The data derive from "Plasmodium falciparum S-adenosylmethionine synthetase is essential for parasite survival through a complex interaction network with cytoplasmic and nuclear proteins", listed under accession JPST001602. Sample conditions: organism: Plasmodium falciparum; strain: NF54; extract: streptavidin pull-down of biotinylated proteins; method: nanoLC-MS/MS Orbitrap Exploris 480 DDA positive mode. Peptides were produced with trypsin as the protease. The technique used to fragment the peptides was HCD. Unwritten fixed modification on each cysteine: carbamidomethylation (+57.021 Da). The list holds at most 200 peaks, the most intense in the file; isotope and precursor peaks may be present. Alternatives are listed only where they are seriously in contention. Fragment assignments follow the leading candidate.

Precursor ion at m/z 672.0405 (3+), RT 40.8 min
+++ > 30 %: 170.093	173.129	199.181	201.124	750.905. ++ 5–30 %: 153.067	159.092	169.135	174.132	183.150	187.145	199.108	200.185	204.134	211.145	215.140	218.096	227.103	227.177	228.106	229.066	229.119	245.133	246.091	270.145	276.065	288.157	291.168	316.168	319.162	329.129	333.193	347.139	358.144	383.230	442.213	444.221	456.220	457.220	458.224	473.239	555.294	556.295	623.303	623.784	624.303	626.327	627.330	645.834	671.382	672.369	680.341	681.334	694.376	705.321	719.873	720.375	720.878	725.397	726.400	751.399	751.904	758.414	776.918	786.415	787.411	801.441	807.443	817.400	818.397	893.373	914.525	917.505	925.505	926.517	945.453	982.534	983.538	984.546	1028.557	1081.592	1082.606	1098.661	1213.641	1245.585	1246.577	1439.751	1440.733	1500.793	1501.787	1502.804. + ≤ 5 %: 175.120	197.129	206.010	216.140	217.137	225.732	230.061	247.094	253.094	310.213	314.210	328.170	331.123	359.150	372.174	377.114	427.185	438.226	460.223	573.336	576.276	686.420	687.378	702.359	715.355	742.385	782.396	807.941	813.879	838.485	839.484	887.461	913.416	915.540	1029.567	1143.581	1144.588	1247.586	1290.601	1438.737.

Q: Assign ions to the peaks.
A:
imm. W	159.092
a2	173.129
a2 isotope	174.132
b2	201.124
b3-H2O	270.145
b3	288.157
ISI internal	314.210
y2-NH3	316.168
y2	333.193
b4-H2O	383.230
y3-NH3	444.221
PLFD internal	473.239
y4	576.276
y10++	645.834
y12-NH3++	742.385
y12++	750.905
y6	786.415
y6 isotope	787.411
y13++	807.443
y13++ isotope	807.941
y7	914.525
b16-H2O++	925.505
y8	1028.557
y8 isotope	1029.567
b10-H2O	1082.606
y9	1143.581
y9 isotope	1144.588
y12	1500.793
y12 isotope	1501.787

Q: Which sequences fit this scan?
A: SISIIPLFDNKPIDQWK (prob. 99%)
Another precursor seems to contribute: IICDTYGGWGAHGGGAFSGK/3 at m/z 670.98, with y2 204.134, b2 227.177, y3 291.168, y8 680.341, y9 817.400, y11 945.453, y14 1245.585